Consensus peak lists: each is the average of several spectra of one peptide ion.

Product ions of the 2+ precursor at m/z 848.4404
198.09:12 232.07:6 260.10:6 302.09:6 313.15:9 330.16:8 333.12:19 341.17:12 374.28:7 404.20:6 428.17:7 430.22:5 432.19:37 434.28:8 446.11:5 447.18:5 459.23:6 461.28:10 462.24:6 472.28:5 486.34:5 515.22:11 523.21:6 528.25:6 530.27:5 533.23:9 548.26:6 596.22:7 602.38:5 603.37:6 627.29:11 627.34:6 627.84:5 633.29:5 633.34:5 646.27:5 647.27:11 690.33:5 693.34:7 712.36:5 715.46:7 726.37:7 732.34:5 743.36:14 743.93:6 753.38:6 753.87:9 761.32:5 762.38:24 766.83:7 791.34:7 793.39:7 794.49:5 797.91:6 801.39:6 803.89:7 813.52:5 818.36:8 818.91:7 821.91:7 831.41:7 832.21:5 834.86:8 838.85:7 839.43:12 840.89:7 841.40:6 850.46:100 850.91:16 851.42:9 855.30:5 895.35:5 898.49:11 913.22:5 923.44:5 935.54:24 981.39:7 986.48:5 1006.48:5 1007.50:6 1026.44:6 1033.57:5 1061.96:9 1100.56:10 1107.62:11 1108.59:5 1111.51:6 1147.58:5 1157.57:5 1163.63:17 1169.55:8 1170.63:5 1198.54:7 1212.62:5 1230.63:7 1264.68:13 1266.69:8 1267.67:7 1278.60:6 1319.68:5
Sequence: TAC(+57.02)VTGGNGYIASALIK
Match probability: 0.99
Formula: C73H122N20O24S; Explained intensity: 26%; Bonds covered: 9 of 16; Residues the ladder does not order: G9-Y10, A12-K17
What each peak is: b3 at 333.12, a4 at 404.20, b4 at 432.19, b5-H2O at 515.22, b5 at 533.23, y6 at 602.38, b7 at 647.27, y7 at 715.46, y15-H2O(2+) at 753.38, y15-NH3(2+) at 753.87, b8 at 761.32, y15(2+) at 762.38, y16(2+) at 797.91, parent-H2O(2+) at 839.43, y9 at 935.54, b10 at 981.39, y12 at 1163.63, y13 at 1264.68

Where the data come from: The biological source of the sample is Zea mays. Peptides were fragmented with CID.